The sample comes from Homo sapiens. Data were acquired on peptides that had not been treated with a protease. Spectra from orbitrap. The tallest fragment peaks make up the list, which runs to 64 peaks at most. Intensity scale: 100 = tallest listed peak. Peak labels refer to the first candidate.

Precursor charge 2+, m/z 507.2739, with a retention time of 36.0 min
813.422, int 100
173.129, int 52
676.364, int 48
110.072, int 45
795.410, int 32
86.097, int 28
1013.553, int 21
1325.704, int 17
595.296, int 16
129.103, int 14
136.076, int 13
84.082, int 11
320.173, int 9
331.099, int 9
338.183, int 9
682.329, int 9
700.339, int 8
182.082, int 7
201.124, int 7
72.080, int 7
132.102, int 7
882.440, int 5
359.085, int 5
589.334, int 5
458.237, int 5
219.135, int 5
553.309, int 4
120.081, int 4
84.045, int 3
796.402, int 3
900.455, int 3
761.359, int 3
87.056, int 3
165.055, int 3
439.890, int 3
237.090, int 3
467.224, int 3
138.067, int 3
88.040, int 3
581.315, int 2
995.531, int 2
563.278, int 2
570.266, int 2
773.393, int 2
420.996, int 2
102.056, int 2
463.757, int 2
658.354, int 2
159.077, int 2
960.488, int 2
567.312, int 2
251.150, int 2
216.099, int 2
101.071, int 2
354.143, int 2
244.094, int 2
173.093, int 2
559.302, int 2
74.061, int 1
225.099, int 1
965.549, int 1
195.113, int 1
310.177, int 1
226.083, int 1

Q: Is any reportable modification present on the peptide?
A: No reportable modification.

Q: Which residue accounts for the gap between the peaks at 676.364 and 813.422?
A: Observed difference: 137.058. Matching residue: histidine (H). Residue mass: 137.059.

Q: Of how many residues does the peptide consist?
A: A total of 9 residues.

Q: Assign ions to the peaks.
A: 132.102 (y1); 219.135 (y2); 589.334 (y5); 676.364 (y6); 813.422 (y7); 463.757 (y8 2+); 201.124 (b2); 338.183 (b3); 581.315 (b5); 795.410 (b7); 882.440 (b8); 658.354 (y6-H2O); 796.402 (y7-NH3); 320.173 (b3-H2O); 173.129 (a2); 225.099 (int(HS)); 251.150 (int(LH)); 458.237 (int(SRVD)); 72.080 (V immonium); 86.097 (L/I immonium); 88.040 (D immonium); 110.072 (H immonium)

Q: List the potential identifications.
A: SLHSRVDSL
Assignment confidence: confident, 99%
Close rivals: none in contention